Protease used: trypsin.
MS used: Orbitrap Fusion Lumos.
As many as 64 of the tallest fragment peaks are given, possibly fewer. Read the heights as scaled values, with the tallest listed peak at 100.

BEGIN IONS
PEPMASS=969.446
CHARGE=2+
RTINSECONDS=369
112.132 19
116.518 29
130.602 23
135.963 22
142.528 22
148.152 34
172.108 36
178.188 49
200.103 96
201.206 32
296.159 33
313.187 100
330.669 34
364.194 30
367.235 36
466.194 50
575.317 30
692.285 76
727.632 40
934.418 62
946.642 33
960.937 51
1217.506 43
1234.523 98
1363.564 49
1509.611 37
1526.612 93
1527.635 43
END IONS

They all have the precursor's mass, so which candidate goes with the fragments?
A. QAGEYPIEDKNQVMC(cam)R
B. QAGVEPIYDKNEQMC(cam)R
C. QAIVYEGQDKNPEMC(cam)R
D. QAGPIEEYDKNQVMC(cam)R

The peptide is QAIVYEGQDKNPEMC(cam)R (C). Matches among the b and y ions: 2 for A, 2 for B, 9 for C and 2 for D.

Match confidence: very strong, 99%
Interpreted peaks: {"466.194": "y3", "692.285": "y5", "934.418": "y7", "1234.523": "y10", "1363.564": "y11", "1526.612": "y12", "200.103": "b2", "313.187": "b3", "575.317": "b5", "1217.506": "y10-NH3", "1509.611": "y12-NH3", "296.159": "b3-NH3", "172.108": "a2", "960.937": "precursor-NH3++"}